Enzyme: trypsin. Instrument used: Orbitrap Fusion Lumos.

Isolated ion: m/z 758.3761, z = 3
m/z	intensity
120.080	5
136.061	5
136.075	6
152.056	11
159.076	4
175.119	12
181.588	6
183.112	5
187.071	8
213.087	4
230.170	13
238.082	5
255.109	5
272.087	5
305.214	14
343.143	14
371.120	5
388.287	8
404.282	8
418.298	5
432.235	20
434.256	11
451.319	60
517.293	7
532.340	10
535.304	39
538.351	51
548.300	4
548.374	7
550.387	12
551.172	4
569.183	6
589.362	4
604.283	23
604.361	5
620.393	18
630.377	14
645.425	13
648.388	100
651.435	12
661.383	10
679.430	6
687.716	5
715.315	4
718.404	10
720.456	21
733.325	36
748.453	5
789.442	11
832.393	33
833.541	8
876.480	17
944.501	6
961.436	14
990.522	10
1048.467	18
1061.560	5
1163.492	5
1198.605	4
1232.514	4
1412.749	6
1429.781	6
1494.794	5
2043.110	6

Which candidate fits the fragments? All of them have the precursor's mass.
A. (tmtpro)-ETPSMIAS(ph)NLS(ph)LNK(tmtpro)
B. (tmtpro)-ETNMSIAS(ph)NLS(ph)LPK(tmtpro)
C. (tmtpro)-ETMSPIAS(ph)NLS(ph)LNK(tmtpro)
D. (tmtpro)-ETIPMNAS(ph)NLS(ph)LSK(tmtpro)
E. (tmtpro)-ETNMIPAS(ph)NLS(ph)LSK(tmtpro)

D - (tmtpro)-ETIPMNAS(ph)NLS(ph)LSK(tmtpro).

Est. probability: 0.99
Peak annotations:
* 305.214 = whole tag
* 343.143 = int PMN
* 434.256 = b1
* 451.319 = y1
* 517.293 = b2-H2O
* 535.304 = b2
* 538.351 = y2
* 620.393 = a3
* 630.377 = b3-H2O
* 648.388 = b3
* 651.435 = y3
* 720.456 = y4-H3PO4
* 833.541 = y5-H3PO4
* 876.480 = b5
* 990.522 = b6
* 1061.560 = b7